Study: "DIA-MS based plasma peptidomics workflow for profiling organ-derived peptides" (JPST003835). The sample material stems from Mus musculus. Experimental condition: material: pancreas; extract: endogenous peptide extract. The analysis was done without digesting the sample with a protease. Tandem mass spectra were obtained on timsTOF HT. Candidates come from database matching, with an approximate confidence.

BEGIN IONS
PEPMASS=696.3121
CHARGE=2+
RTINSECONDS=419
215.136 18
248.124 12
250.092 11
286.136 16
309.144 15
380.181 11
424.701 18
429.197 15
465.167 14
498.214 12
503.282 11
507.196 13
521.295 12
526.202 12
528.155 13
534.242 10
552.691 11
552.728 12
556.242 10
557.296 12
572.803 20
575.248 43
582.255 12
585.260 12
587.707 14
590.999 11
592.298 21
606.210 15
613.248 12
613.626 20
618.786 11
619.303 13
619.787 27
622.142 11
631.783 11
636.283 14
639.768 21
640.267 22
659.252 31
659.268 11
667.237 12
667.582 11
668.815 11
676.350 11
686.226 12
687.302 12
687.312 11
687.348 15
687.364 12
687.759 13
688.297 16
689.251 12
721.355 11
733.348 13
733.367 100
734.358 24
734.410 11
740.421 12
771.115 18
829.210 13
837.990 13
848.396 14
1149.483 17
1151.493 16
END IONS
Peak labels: y6 = 733.367 | y7 = 848.396 | y7^2 = 424.701 | y10 = 1149.483 | y10^2 = 575.248 | y11^2 = 639.768 | b4 = 429.197 | b6 = 659.252 | y4-H2O = 503.282 | precursor-H2O^2 = 687.302 | y11^2 iso1 = 640.267
Ranking:
#1 LEGEDDPDRSMK: near certain, 99%
PTMs: none | Error: +4.4 ppm | Explained intensity: 30% | Backbone bonds with an ion: 5 of 11 | Source protein: Chromogranin-A (Chga, P26339) | Species: Mus musculus | Neutral mass: 1390.610 Da